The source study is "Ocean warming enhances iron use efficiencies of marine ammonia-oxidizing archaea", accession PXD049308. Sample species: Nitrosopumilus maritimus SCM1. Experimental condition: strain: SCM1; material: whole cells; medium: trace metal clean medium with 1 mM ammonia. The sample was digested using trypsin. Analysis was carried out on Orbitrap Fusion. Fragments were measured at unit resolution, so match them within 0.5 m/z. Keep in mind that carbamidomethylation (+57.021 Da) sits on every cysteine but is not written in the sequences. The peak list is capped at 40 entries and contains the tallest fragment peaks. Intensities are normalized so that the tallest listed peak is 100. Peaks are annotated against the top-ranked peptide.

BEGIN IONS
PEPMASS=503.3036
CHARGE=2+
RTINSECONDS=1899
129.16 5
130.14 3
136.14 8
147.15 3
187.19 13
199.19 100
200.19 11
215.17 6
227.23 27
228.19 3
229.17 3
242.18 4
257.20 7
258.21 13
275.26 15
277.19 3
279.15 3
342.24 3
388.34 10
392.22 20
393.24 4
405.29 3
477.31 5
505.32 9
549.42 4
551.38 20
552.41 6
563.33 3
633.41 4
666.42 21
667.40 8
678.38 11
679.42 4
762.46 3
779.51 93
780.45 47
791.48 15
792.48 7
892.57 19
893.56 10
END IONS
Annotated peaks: y1-H2O (129.16), imm. Y (136.14), y1 (147.15), a2 (199.19), b2 (227.23), y2-H2O (257.20), y2-NH3 (258.21), y2 (275.26), y3 (388.34), y4 (551.38), y4 iso1 (552.41), y5 (666.42), y5 iso1 (667.40), y6-NH3 (762.46), y6 (779.51), y6 iso1 (780.45), y7 (892.57), y7 iso1 (893.56)
Candidate: LILDYLQK (0.99)
Mods: none; Elemental formula: C48H80N10O13; Error: +2.0 ppm; Intensity explained: 75%; Bond coverage: 7 of 7; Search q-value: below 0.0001; Protein match: Probable cytosol aminopeptidase (pepA, A9A408); Protein's organism: Nitrosopumilus maritimus; Observed mass: 1004.593 Da; Residues whose order the peaks leave open: none